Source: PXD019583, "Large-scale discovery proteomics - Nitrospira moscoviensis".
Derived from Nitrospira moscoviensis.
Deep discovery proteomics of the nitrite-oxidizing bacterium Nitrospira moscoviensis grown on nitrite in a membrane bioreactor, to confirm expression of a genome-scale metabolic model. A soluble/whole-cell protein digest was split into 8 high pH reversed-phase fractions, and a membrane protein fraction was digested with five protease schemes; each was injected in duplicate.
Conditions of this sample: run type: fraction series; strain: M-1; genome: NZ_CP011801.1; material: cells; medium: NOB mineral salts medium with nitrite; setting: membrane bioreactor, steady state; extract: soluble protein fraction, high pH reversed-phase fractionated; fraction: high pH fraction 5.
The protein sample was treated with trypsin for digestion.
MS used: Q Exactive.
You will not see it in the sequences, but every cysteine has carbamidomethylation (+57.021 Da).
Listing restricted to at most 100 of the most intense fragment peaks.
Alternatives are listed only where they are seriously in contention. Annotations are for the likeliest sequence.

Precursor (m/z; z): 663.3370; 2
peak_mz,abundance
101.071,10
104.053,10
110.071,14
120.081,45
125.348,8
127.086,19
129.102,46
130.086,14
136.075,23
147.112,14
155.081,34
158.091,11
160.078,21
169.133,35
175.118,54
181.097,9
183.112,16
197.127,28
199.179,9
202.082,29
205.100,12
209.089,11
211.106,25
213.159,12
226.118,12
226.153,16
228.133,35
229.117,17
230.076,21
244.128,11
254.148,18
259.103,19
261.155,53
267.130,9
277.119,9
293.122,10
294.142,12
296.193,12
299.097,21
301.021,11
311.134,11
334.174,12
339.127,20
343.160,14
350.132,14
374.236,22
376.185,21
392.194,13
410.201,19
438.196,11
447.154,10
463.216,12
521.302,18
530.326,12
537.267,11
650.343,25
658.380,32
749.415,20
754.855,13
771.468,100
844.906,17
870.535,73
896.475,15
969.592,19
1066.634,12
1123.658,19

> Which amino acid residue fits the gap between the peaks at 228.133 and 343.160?
Peak-to-peak difference 115.027; matches aspartate (D), residue mass 115.027.

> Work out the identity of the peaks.
147.112 y1+ +K, 261.155 y2+ +N, 374.236 y3+ +I, 521.302 y4+ +F, 650.343 y5+ +E, 749.415 y6+ +V, 896.475 y7+ +F, 228.133 b2+ +IN, 343.160 b3+ +D, 129.102 y1-H2O+, 130.086 y1-NH3+, 244.128 y2-NH3+, 211.106 b2-NH3+, 334.174 internal SFV, 350.132 internal DSF, 376.185 internal FVE, 463.216 internal SFVE, 120.081 immonium F

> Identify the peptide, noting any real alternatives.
{"INDSFVEFINK": "99%"}
Probably mixed in: SNGPVVLQELIR, 2+, precursor 662.88. Ions: 175.118 y1+, 202.082 b2+, 259.103 b3+, 530.326 y4+, 658.380 y5+, 771.468 y6+, 870.535 y7+